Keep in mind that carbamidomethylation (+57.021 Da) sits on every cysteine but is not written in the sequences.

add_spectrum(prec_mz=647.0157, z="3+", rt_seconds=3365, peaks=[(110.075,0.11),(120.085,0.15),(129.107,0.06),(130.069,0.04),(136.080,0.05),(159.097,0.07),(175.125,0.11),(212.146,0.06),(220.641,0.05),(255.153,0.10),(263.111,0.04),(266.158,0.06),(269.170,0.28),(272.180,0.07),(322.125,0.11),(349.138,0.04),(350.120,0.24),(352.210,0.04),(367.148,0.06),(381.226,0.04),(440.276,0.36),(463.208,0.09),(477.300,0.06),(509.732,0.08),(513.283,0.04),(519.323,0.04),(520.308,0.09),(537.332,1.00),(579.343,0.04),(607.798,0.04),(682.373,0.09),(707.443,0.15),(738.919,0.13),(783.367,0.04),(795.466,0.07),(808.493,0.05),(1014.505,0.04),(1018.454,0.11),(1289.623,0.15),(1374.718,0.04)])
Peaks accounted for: 1289.623 (b12), 607.798 (b11-H2O 2+)
Candidate sequences:
  DN(+0.98)NLLGKFDLTGIPPAPR [0.25]
  DNN(+0.98)LLGKFDLTGIPPAPR [0.20]
The peaks do not settle the modification site.
Neutral mass: 1938.025 Da

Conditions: Source species: Homo sapiens. The proteins had been digested by trypsin. Peptides were fragmented with HCD.